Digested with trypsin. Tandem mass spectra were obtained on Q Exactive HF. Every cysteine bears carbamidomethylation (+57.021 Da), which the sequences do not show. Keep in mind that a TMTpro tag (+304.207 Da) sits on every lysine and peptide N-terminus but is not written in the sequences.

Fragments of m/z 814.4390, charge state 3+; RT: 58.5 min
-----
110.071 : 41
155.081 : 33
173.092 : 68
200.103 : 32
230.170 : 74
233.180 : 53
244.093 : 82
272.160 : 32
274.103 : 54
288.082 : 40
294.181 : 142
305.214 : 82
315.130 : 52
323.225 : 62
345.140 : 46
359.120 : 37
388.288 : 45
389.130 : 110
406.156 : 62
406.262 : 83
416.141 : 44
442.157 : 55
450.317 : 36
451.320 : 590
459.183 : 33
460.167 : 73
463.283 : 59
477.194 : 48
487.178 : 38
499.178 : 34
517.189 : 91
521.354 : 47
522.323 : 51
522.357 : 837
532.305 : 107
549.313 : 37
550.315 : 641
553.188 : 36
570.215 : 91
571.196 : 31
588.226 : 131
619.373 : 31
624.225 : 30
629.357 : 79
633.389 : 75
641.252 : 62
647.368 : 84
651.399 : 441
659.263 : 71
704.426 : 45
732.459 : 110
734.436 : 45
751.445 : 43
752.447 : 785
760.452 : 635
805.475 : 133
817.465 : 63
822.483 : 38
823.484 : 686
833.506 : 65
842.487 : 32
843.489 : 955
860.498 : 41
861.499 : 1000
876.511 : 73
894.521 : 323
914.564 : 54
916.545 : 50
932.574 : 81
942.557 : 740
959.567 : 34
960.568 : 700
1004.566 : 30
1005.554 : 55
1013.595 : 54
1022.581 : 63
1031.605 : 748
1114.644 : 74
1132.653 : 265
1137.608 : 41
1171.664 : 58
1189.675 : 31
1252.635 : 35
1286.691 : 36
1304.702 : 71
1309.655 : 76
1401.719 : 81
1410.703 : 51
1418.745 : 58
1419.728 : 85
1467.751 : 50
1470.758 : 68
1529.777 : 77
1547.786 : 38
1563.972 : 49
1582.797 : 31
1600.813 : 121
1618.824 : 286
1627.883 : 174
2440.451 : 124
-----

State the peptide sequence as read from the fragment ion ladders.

The 3+ precursor at m/z 814.4390 corresponds to a neutral mass of 2440.295 Da.

Beginning at water plus a proton (19.018), read the y ions from the C-terminus:
y1 451.320: +432.302 = K(+304.21)
y2 522.357: +71.037 = A
y3 651.399: +129.042 = E
y4 752.447: +101.048 = T
y5 823.484: +71.037 = A
y6 894.521: +71.037 = A
y7 1022.581: +128.060 = Q
y8 1137.608: +115.027 = D
y9 1252.635: +115.027 = perhaps D
y10 1309.655: +57.020 = G
y11 1410.703: +101.048 = T
Step from the last y ion to MH+: 1030.60 = an unassigned stretch

From the N-terminus, the b series, with one proton (1.007) as its origin:
b1 406.262: +405.255 = T with the terminal +304.21
b2 463.283: +57.021 = G
b3 550.315: +87.032 = S
b4 647.368: +97.053 = P
b5 760.452: +113.084 = L/I
b6 861.499: +101.047 = T
b7 960.568: +99.069 = V
b8 1031.605: +71.037 = A
b9 1132.653: +101.048 = T
b10 1189.675: +57.022 = G
b11 1304.702: +115.027 = perhaps D
b12 1419.728: +115.026 = D
b13 1547.786: +128.058 = Q
b14 1618.824: +71.038 = A

From these steps alone: TGSPLTVATG{115.027}DQAATEAK. Any L could be I.

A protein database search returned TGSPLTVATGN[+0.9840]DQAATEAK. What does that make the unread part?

N[+0.9840] accounts for the 115.027 gap (calc. 115.027).
The whole peptide comes to 2440.294 Da, against 2440.295 measured.

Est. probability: 0.99
What each peak is: 861.50 b6, 843.49 b6-H2O, 522.36 y2, 752.45 y4, 1031.61 b8, 942.56 b7-H2O, 960.57 b7, 823.48 y5, 550.32 b3, 760.45 b5, 451.32 y1, 651.40 y3, 894.52 y6, 1618.82 b14, 1132.65 b9, 805.48 y5-H2O, 1600.81 b14-H2O, 389.13 int TGN[+0.9840]D, 732.46 a5, 532.31 b3-H2O, 1419.73 b12, 647.37 b4, 406.26 b1, 305.21 whole tag, 244.09 int DQ, 1401.72 b12-H2O, 932.57 a7, 629.36 b4-H2O, 1529.78 b13-H2O, 1309.66 y10, 633.39 y3-H2O, 1114.64 b9-H2O, 876.51 y6-H2O, 1304.70 b11, 173.09 int AT, 833.51 a6, 1022.58 y7, 463.28 b2, 1171.66 b10-H2O, 1005.55 y7-NH3, 274.10 int TGN[+0.9840], 1013.60 b8-H2O, 315.13 int DQA, 1410.70 y11, 522.32 a3, 345.14 int ATGN[+0.9840], 734.44 y4-H2O, 416.14 int GN[+0.9840]DQ, 1137.61 y8, 288.08 int GN[+0.9840]D, 1547.79 b13, 359.12 int N[+0.9840]DQ, 1286.69 b11-H2O, 1252.64 y9, 155.08 int AT-H2O, 272.16 int TVA, 200.10 int QA, 1189.68 b10, 619.37 a4, 1004.57 y7-H2O